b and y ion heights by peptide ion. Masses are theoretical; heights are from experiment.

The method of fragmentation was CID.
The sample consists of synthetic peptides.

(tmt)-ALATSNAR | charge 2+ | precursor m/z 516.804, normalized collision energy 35
175.119 (32.0) y1
246.156 (7.0) y2
301.207 (27.0) b1
310.162 (2.0) y6++
360.199 (4.0) y3
366.704 (8.0) y7++
414.291 (35.0) b2
447.231 (17.0) y4
485.328 (100.0) b3
548.279 (14.0) y5
586.376 (35.0) b4
619.316 (35.0) y6
673.408 (23.0) b5
732.400 (49.0) y7
787.451 (34.0) b6
858.488 (38.0) b7

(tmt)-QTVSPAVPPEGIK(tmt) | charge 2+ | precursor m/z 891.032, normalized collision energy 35
358.229 (3.0) b1
376.276 (7.0) y1
459.276 (5.0) b2
489.360 (1.0) y2
546.381 (8.0) y3
558.345 (9.0) b3
645.377 (25.0) b4
675.424 (2.0) y4
712.422 (2.0) y12++
772.477 (8.0) y5
813.467 (25.0) b6
869.529 (100.0) y6
912.535 (52.0) b7
968.598 (4.0) y7
1009.588 (1.0) b8
1136.688 (17.0) y9
1223.720 (9.0) y10
1235.683 (2.0) b10
1405.789 (2.0) b12
1423.836 (5.0) y12

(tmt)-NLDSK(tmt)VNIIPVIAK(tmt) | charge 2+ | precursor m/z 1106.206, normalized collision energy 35
344.213 (1.0) b1
376.276 (12.0) y1
447.313 (20.0) y2
457.297 (2.0) b2
560.397 (17.0) y3
572.324 (22.0) b3
615.366 (8.0) b7++
659.356 (5.0) b4
671.908 (13.0) b8++
728.450 (29.0) b9++
756.518 (100.0) y5
776.977 (4.0) b10++
820.547 (78.0) y11++
826.511 (8.0) b11++
869.602 (26.0) y6
878.061 (6.0) y12++
883.053 (8.0) b12++
918.572 (4.0) b13++
934.603 (7.0) y13++
982.686 (6.0) y7
1016.614 (15.0) b5
1096.729 (14.0) y8
1115.682 (11.0) b6
1195.798 (10.0) y9
1229.725 (17.0) b7
1342.809 (40.0) b8
1455.894 (99.0) b9
1553.055 (3.0) y10
1640.088 (21.0) y11
1652.015 (14.0) b11
1755.114 (4.0) y12
1765.099 (16.0) b12
1836.136 (10.0) b13
1868.198 (1.0) y13

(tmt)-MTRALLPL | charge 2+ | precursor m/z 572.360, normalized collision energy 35
229.155 (81.0) y2
341.734 (2.0) y6++
342.239 (52.0) y3
345.202 (10.0) b4++
361.211 (6.0) b1
392.258 (1.0) y7++
401.744 (38.0) b5++
455.323 (2.0) y4
458.286 (98.0) b6++
462.258 (6.0) b2
506.812 (100.0) b7++
526.360 (4.0) y5
618.359 (4.0) b3
682.461 (3.0) y6
689.397 (4.0) b4
783.509 (14.0) y7
802.481 (21.0) b5
915.565 (88.0) b6

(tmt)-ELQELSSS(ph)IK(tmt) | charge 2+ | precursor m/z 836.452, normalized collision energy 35
359.213 (30.0) b1
376.276 (87.0) y1
472.297 (33.0) b2
489.360 (100.0) y2
536.778 (3.0) y7++
600.355 (40.0) b3
656.358 (9.0) y3
657.349 (7.0) y9++
729.398 (79.0) b4
743.390 (61.0) y4
842.482 (39.0) b5
929.514 (28.0) b6
943.506 (26.0) y6
1016.546 (14.0) b7
1072.549 (4.0) y7
1183.545 (13.0) b8
1200.607 (2.0) y8
1296.629 (8.0) b9
1313.692 (15.0) y9

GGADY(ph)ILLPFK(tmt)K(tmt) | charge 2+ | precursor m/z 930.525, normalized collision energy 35
376.276 (7.0) y1
544.144 (2.0) b5
602.415 (4.0) y6++
657.228 (4.0) b6
658.957 (3.0) y7++
733.534 (4.0) y2
742.891 (1.0) b11++
770.312 (13.0) b7
780.472 (17.0) y8++
837.985 (6.0) y9++
873.504 (11.0) y10++
880.602 (9.0) y3
883.396 (20.0) b8
902.015 (3.0) y11++
977.655 (100.0) y4
980.449 (1.0) b9
1090.739 (16.0) y5
1203.823 (7.0) y6
1316.907 (2.0) y7
1484.775 (4.0) b11

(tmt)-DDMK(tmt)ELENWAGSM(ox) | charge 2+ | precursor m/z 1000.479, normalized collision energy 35
345.197 (17.6) b1
381.144 (2.7) y4
460.224 (39.2) b2
567.223 (5.4) y5
591.265 (2.7) b3
595.828 (5.4) b6++
660.349 (25.7) b7++
681.266 (4.1) y6
705.350 (1.4) y10++
717.371 (33.8) b8++
770.870 (2.7) y11++
810.309 (85.2) y7
828.384 (4.1) y12++
845.929 (100.0) b10++
874.440 (58.1) b11++
917.956 (75.7) b12++
923.393 (36.5) y8
948.522 (14.9) b4
1052.435 (1.4) y9
1077.565 (16.2) b5
1190.649 (14.9) b6
1319.692 (27.0) b7
1409.693 (2.7) y10
1433.735 (14.9) b8
1540.734 (14.9) y11
1619.814 (8.1) b9
1655.761 (8.1) y12
1690.851 (4.1) b10
1834.905 (1.4) b12

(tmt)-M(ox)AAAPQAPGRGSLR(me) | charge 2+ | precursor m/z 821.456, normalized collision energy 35
302.219 (7.0) y2
377.206 (13.0) b1
378.727 (6.0) y7++
389.251 (3.0) y3
414.246 (8.0) y8++
446.272 (22.0) y4
448.243 (13.0) b2
478.275 (2.0) y9++
519.280 (32.0) b3
526.802 (100.0) y10++
562.320 (30.0) y11++
590.317 (71.0) b4
597.839 (16.0) y12++
598.824 (5.0) b10++
602.373 (7.0) y5
627.335 (4.0) b11++
633.357 (55.0) y13++
659.395 (7.0) y6
670.851 (7.0) b12++
687.370 (8.0) b5
727.393 (42.0) b13++
756.448 (67.0) y7
815.428 (11.0) b6
827.485 (17.0) y8
886.465 (21.0) b7
955.543 (3.0) y9
1040.540 (5.0) b9
1052.596 (74.0) y10
1123.633 (22.0) y11
1194.670 (7.0) y12
1196.641 (16.0) b10
1253.662 (5.0) b11
1265.707 (13.0) y13
1340.694 (7.0) b12
1453.778 (48.0) b13

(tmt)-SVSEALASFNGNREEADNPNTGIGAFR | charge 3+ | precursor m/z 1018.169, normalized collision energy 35
317.202 (3.2) b1
322.187 (2.1) y2
416.271 (4.2) b2
450.246 (3.2) y4
466.751 (1.1) y9++
503.303 (5.3) b3
581.286 (1.1) y11++
616.805 (2.1) y12++
620.352 (5.3) y6
632.345 (11.6) b4
703.382 (13.7) b5
721.399 (5.3) y7
781.910 (7.4) b13++
816.466 (15.8) b6
823.898 (6.3) y15++
835.442 (4.2) y8
846.431 (7.4) b14++
880.919 (3.2) y16++
887.504 (18.9) b7
909.430 (5.3) y17++
910.952 (14.7) b15++
932.495 (21.1) y9
946.471 (9.5) b16++
966.451 (6.3) y18++
974.536 (16.8) b8
1003.984 (49.5) b17++
1046.538 (100.0) y10
1061.006 (25.3) b18++
1083.502 (3.2) y20++
1109.532 (3.2) b19++
1119.020 (11.6) y21++
1121.604 (2.1) b9
1161.565 (7.4) y11
1166.554 (5.3) b20++
1175.562 (4.2) y22++
1211.081 (20.0) y23++
1217.078 (6.3) b21++
1232.602 (14.7) y12
1235.647 (3.2) b10
1275.602 (5.3) y24++
1292.668 (3.2) b11
1302.130 (6.3) b23++
1319.118 (16.8) y25++
1330.641 (5.3) b24++
1361.644 (7.4) y13
1366.160 (4.2) b25++
1368.652 (9.5) y26++
1406.711 (1.1) b12
1439.694 (14.7) b26++
1490.687 (4.2) y14
1646.788 (1.1) y15
1691.855 (1.1) b14